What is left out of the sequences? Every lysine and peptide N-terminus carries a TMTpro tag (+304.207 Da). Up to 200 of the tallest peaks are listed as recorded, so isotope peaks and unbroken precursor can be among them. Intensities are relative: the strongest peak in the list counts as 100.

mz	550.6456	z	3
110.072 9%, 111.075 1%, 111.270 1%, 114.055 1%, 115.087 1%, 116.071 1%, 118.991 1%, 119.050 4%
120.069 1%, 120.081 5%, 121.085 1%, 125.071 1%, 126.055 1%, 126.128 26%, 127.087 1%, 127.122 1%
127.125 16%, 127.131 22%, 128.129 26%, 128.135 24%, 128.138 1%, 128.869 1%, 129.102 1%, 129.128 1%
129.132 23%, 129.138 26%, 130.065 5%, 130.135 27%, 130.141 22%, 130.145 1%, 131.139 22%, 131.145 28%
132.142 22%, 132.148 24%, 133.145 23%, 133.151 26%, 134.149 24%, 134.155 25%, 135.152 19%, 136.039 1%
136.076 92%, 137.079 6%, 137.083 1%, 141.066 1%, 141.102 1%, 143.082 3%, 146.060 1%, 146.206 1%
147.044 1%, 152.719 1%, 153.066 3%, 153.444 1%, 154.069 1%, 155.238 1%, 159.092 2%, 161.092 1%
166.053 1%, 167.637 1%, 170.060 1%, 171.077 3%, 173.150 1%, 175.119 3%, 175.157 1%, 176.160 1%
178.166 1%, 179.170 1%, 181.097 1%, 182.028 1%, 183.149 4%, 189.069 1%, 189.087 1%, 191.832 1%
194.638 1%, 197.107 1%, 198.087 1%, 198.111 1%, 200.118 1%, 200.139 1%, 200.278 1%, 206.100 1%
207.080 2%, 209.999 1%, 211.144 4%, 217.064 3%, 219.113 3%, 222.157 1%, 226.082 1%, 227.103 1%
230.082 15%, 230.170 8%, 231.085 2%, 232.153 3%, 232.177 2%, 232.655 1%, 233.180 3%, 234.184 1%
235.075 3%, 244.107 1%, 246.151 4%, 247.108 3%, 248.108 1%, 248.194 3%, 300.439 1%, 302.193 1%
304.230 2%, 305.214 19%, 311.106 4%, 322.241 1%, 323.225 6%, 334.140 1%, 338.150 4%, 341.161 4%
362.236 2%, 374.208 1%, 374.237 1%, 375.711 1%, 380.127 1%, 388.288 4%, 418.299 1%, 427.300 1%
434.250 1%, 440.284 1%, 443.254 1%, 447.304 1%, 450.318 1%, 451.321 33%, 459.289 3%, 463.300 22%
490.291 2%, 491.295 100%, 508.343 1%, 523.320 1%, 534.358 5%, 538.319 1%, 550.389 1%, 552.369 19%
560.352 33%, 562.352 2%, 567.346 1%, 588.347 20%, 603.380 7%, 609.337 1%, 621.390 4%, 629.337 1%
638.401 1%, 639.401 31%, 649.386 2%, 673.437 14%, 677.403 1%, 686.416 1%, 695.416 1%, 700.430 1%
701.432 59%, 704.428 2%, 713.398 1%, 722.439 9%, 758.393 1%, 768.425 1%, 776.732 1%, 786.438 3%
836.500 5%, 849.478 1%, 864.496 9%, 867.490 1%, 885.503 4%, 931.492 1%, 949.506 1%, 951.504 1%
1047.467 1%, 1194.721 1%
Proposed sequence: WPLYM[+15.9949]STK - very high, 99%
Modifications: oxidation on M5
Calculated mass: 1648.9144 Da
Precursor error: +0.3 ppm
Intensity explained: 84%
Bonds covered: 7 of 7
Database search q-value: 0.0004
Protein: Isocitrate dehydrogenase [NADP], mitochondrial (IDH2, P48735)
Organism: Homo sapiens
Neutral mass: 1648.915 Da
Residues the ladder does not order: none
Peak identities:
126.128	reporter ion
127.122	reporter ion
127.125	reporter ion
127.131	reporter ion
128.129	reporter ion
128.135	reporter ion
128.138	reporter ion
129.128	reporter ion
129.132	reporter ion
129.138	reporter ion
130.135	reporter ion
130.141	reporter ion
130.145	reporter ion
131.139	reporter ion
131.145	reporter ion
132.142	reporter ion
132.148	reporter ion
133.145	reporter ion
133.151	reporter ion
134.149	reporter ion
134.155	reporter ion
135.152	reporter ion
136.076	imm(Y)
137.079	imm(Y) isotope
159.092	imm(W)
161.092	int. ST-CO
171.077	int. ST-H2O
183.149	int. PL-CO
189.087	int. ST
207.080	int. M[+15.9949]S-CO
211.144	int. PL
217.064	int. M[+15.9949]S-H2O
235.075	int. M[+15.9949]S
305.214	whole tag
311.106	int. YM[+15.9949]
374.208	int. PLY
451.321	y1
463.300	a1
491.295	b1
534.358	y2-H2O
552.369	y2
560.352	a2
588.347	b2
621.390	y3-H2O
639.401	y3
673.437	a3
701.432	b3
722.439	y4-CH4SO
768.425	y4-H2O
786.438	y4
836.500	a4
864.496	b4
885.503	y5-CH4SO
931.492	y5-H2O
949.506	y5

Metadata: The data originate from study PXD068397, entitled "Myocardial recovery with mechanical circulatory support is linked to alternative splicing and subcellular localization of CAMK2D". This sample is of Homo sapiens origin. Digestion protease: trypsin. Mass spectrometer: Q Exactive HF-X. These are deconvoluted peaks, so an ion of higher charge, the precursor included, can appear at its 1+ m/z.